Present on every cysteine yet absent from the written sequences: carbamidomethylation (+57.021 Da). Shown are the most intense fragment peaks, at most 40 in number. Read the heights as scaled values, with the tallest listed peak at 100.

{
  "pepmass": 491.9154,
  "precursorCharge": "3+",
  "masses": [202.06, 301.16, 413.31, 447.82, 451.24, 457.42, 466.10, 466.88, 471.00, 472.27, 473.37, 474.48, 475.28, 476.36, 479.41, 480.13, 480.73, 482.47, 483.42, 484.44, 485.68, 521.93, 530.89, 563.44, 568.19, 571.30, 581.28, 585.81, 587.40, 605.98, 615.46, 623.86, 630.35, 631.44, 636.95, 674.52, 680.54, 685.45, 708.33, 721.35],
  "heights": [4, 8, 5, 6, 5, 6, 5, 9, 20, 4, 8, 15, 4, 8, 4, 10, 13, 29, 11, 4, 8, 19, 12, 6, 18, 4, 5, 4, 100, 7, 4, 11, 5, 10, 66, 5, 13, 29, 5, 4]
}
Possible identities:
1. NSVLQSGFEHEVK, probability 90%
Modifications: none; Chemical formula: C64H100N18O22; Precursor mass error: -1.1 ppm; Explained intensity: 45%; Bonds covered: 5 of 12
Peak annotations: b2 202.06 | b3 301.16 | y8^2+ 466.88 | y9-H2O^2+ 521.93 | y9^2+ 530.89 | y10^2+ 587.40 | y11^2+ 636.95 | y12^2+ 680.54

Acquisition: Origin (species): Magallana gigas. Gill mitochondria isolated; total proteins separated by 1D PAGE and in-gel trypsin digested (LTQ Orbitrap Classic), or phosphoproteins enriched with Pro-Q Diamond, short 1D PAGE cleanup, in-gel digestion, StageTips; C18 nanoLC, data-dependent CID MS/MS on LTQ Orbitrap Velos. Sample conditions: material: gill mitochondria; extract: phosphoprotein-enriched mitochondrial proteins. Digestion was done with trypsin. Fragment masses are of low resolution, good to about 0.5 m/z.